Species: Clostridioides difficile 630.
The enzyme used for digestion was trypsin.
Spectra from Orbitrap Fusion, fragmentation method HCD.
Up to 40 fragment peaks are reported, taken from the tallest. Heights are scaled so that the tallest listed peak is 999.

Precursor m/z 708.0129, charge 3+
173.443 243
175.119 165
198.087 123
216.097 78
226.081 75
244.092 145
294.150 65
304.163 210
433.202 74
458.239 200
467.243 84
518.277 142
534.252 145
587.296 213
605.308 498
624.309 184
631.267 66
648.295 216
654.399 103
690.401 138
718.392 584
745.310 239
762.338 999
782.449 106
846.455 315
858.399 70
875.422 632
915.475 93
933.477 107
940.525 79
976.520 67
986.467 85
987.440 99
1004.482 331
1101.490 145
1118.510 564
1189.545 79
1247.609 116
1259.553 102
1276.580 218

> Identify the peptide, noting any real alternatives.
M[Oxidation]RTLSLQSANEINNTEER, probability 99%

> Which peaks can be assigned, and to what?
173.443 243 ?
175.119 165 y1
198.087 123 int. QS-H2O
216.097 78 int. QS
226.081 75 int. NE-H2O
244.092 145 int. NE
294.150 65 b5-H2O^2+
304.163 210 y2
433.202 74 y3
458.239 200 b8-H2O^2+
467.243 84 b8^2+
518.277 142 b4
534.252 145 y4
587.296 213 b5-H2O
605.308 498 b5
624.309 184 b11^2+
631.267 66 y5-NH3
648.295 216 y5
654.399 103 b6-CH4SO
690.401 138 a6
718.392 584 b6
745.310 239 y6-NH3
762.338 999 y6
782.449 106 b7-CH4SO
846.455 315 b7
858.399 70 y7-NH3
875.422 632 y7
915.475 93 b8-H2O
933.477 107 b8
940.525 79 b9-CH4SO
976.520 67 ?
986.467 85 ?
987.440 99 y8-NH3
1004.482 331 ?
1101.490 145 y9-NH3
1118.510 564 y9
1189.545 79 y10
1247.609 116 b11
1259.553 102 y11-NH3
1276.580 218 y11

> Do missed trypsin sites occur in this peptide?
Yes, 1; the enzyme did not cut after R2.